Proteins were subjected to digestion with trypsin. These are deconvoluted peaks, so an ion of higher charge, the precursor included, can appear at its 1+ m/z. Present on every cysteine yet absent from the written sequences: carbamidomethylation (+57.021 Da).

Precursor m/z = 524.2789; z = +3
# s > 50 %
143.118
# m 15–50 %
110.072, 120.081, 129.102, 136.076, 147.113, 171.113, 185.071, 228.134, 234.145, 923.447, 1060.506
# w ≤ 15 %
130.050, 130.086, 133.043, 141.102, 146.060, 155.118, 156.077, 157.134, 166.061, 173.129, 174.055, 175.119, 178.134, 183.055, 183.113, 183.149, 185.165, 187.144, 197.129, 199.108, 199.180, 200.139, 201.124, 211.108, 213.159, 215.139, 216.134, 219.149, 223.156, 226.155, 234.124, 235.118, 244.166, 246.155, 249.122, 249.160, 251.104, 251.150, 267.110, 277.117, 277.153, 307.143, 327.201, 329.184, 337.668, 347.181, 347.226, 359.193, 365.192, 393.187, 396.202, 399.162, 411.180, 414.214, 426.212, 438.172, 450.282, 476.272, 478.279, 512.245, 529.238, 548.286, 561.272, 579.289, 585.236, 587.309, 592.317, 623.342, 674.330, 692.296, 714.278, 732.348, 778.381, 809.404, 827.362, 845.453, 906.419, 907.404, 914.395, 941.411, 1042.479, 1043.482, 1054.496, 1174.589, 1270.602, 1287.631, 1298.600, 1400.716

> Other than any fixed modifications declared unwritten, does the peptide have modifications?
The answer is no.

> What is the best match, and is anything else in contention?
#1 AVLNIHNGEFELSK | firm, 99%

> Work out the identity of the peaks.
147.11: y1 +K, 234.15: y2 +S, 347.23: y3 +L, 476.27: y4 +E, 623.34: y5 +F, 809.40: y7 +GE, 923.45: y8 +N, 1060.51: y9 +H, 1287.63: y11 +NI, 1400.72: y12 +L, 171.11: b2 +AV, 548.29: b10^2+, 129.10: y1-18, 130.09: y1-17, 216.13: y2-18, 396.20: y7-18^2+, 906.42: y8-17, 1043.48: y9-17, 1270.60: y11-17, 143.12: a2, 173.13: internal-LS-28, 183.11: internal-LS-18, 185.17: internal-VL-28, 200.14: internal-LN-28, 201.12: internal-LS, 213.16: internal-VL, 223.16: internal-IH-28, 228.13: internal-LN, 249.12: internal-EF-28, 251.15: internal-IH, 277.12: internal-EF, 327.20: internal-VLN, 365.19: internal-NIH, 438.17: internal-HNGE, 478.28: internal-LNIH, 110.07: immonium H, 120.08: immonium F

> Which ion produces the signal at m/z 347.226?
mz=347.226; ion=y3; description=the last 3 residues (LSK), charge 1+

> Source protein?
Serine/threonine-protein kinase TOR (SFRICE_000979, A0A2H1WT31, Spodoptera frugiperda), residues 1506 to 1519; it is shared, with other genes numbering 1.

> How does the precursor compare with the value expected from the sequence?
A theoretical m/z of 524.2790 puts the error at -0.1 ppm.